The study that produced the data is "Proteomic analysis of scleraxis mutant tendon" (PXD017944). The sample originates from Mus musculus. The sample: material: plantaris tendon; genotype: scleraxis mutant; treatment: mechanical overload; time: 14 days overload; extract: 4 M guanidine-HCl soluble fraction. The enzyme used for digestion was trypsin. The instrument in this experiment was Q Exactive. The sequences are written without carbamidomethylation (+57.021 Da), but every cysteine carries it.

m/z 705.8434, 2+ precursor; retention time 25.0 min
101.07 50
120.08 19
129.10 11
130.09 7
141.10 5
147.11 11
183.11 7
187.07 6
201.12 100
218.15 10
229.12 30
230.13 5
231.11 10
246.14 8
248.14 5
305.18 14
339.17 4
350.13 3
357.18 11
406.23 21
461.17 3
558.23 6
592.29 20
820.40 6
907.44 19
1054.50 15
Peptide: DLQFSDIGETSAK
Chance of being right: 99%
PTMs: none
Formula: C60H95N15O24
Precursor error: +3.4 ppm
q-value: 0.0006
Observed mass: 1409.672 Da
Order taken from the database: D1-L2, D6-I7, G8-E9
Peak assignments:
101.07 imm Q
120.08 imm F
129.10 y1-H2O
130.09 y1-NH3
147.11 y1
187.07 GE internal
201.12 a2
218.15 y2
229.12 b2
305.18 y3
339.17 b3-H2O
350.13 FSD internal
357.18 b3
406.23 y4
592.29 y6
820.40 y8
907.44 y9
1054.50 y10